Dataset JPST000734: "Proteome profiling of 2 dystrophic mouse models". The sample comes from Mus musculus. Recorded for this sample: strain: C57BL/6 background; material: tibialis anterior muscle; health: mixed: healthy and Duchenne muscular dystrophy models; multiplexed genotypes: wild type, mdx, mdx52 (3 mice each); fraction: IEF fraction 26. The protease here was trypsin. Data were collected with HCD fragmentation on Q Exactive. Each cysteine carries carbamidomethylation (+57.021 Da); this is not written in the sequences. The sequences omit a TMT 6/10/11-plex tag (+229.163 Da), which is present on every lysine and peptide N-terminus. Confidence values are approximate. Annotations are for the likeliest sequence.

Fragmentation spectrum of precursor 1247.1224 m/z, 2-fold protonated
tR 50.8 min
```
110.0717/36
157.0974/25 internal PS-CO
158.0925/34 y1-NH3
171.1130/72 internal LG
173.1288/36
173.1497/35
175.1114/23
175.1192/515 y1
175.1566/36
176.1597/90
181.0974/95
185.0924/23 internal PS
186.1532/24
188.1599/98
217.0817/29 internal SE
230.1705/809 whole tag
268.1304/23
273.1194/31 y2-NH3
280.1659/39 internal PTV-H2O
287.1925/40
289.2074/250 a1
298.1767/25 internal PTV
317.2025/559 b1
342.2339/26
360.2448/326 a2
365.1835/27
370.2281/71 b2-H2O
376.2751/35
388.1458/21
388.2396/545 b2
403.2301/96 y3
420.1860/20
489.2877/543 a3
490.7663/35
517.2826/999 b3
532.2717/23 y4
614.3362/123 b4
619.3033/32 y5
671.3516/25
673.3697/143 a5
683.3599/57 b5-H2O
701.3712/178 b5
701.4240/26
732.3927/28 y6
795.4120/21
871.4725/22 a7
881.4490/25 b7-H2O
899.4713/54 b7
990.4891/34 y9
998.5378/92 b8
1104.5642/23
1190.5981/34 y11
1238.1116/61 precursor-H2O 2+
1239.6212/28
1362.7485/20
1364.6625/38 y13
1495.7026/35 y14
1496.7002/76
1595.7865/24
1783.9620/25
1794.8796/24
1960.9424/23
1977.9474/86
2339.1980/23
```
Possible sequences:
  SAEPSPTVMSSSLGSNLSELDR (confident, 99%)
Modified residues: only the fixed ones
Chemical formula: C100[13C]4H174N27[15N]O40S
Theoretical neutral mass: 2492.2267 Da
Mass error: +1.4 ppm
From protein: Paxillin (Pxn, Q8VI36)
Position in protein: 126-147
Precursor neutral mass: 2492.230 Da
Order not shown by the fragments: P6-T7, S12-L13, G14-N16, L20-D21